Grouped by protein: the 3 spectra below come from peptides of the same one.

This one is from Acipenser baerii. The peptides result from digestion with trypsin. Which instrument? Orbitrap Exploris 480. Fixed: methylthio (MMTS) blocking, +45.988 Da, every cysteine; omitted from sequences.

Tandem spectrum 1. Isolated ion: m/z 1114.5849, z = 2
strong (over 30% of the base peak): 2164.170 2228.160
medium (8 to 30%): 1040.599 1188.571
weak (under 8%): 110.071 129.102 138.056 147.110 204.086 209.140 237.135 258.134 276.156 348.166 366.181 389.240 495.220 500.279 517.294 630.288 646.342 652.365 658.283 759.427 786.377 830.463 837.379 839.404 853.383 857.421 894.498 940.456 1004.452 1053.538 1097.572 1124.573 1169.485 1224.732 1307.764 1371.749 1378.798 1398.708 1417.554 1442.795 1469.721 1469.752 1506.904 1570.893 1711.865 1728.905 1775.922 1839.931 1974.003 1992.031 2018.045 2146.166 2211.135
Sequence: HVEEYKAM[Oxidation]LAPLALEQLEK (confidence 0.99)
What each peak is: 147.110 is y1; 276.156 is y2; 389.240 is y3; 517.294 is y4; 646.342 is y5; 759.427 is y6; 830.463 is y7; 1040.599 is y9; 1224.732 is y11; 1371.749 is y12; 1442.795 is y13; 1570.893 is y14; 1992.031 is y17; 237.135 is b2; 366.181 is b3; 495.220 is b4; 658.283 is b5; 786.377 is b6; 857.421 is b7; 1004.452 is b8; 1188.571 is b10; 1398.708 is b12; 1469.752 is b13; 1711.865 is b15; 1839.931 is b16; 129.102 is y1-H2O; 1307.764 is y12-CH4SO; 1378.798 is y13-CH4SO; 348.166 is b3-H2O; 839.404 is b7-H2O; 940.456 is b8-CH4SO; 1053.538 is b9-CH4SO; 1124.573 is b10-CH4SO; 209.140 is a2; 630.288 is a5; 2228.160 is precursor; 652.365 is int(PLALEQ); 110.071 is imm(H)

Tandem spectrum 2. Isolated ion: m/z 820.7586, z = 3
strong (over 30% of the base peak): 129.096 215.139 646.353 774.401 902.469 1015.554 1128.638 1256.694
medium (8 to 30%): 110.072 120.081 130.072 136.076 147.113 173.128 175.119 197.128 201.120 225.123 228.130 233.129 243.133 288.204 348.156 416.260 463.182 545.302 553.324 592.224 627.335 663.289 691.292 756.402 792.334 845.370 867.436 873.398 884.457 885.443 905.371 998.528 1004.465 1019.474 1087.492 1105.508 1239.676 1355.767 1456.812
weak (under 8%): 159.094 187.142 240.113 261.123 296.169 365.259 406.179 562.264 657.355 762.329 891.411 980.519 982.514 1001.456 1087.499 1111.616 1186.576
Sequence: ELAPYSDEVTVQILQQTEQLR (confidence 0.99)
What each peak is: 175.119 is y1; 288.204 is y2; 416.260 is y3; 545.302 is y4; 646.353 is y5; 774.401 is y6; 902.469 is y7; 1015.554 is y8; 1128.638 is y9; 1256.694 is y10; 1355.767 is y11; 1456.812 is y12; 243.133 is b2; 1004.465 is b9; 1105.508 is b10; 756.402 is y6-H2O; 884.457 is y7-H2O; 885.443 is y7-NH3; 998.528 is y8-NH3; 1111.616 is y9-NH3; 1239.676 is y10-NH3; 225.123 is b2-H2O; 1087.492 is b10-H2O; 1186.576 is b11-H2O; 215.139 is a2; 233.129 is int(PY-CO); 261.123 is int(PY); 348.156 is int(PYS); 463.182 is int(PYSD); 592.224 is int(PYSDE); 691.292 is int(PYSDEV); 136.076 is imm(Y)

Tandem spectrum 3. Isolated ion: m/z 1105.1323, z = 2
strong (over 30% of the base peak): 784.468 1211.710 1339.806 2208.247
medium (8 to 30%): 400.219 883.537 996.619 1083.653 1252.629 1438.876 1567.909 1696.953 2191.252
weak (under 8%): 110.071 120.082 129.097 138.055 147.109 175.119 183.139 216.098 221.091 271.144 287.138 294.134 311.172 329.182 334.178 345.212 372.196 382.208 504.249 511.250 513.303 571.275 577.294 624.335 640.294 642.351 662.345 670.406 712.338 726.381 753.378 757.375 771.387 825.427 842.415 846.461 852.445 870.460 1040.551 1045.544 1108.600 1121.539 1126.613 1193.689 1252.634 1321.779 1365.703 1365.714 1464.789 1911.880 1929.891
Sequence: LSQALEEVKQSIVPLTQGLR (confidence 0.99)
What each peak is: 175.119 is y1; 784.468 is y7; 883.537 is y8; 996.619 is y9; 1083.653 is y10; 1211.710 is y11; 1339.806 is y12; 670.406 is y12++; 1438.876 is y13; 1567.909 is y14; 1696.953 is y15; 329.182 is b3; 400.219 is b4; 513.303 is b5; 642.351 is b6; 771.387 is b7; 870.460 is b8; 1126.613 is b10; 311.172 is b3-H2O; 382.208 is b4-H2O; 624.335 is b6-H2O; 753.378 is b7-H2O; 852.445 is b8-H2O; 1108.600 is b10-H2O; 216.098 is int(SQ)

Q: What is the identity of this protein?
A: Apolipoprotein A-I (EOD39_20374, A0A444UVN0, Acipenser ruthenus).

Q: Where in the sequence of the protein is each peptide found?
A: ELAPYSDEVTVQILQQTEQLR (106-126), HVEEYKAMLAPLALEQLEK (154-172), LSQALEEVKQSIVPLTQGLR (239-258).

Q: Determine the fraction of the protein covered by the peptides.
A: A total of 60 of 285 residues (21%).